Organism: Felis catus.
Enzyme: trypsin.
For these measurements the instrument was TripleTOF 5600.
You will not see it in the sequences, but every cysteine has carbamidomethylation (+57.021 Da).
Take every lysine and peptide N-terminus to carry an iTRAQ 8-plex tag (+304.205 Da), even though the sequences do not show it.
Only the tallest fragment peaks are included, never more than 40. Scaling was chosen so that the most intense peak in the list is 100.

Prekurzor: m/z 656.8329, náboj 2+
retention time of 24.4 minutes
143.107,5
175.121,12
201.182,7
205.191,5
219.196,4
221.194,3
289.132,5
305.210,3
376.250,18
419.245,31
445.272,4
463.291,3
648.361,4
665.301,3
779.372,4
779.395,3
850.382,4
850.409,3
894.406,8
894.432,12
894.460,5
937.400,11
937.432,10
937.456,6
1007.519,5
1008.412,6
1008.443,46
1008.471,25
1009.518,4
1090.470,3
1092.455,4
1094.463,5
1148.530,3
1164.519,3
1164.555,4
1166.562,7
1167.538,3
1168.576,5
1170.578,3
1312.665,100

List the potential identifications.
ASANMDLMR (99%)

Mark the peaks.
y1 = 175.12, y2-NH3 = 289.13, b1 = 376.25, y3 = 419.25, b2-H2O = 445.27, b2 = 463.29, b4 = 648.36, y5 = 665.30, b5 = 779.40, y7 = 850.38, b6 = 894.43, y8 = 937.43, b7 = 1007.52, p = 1312.67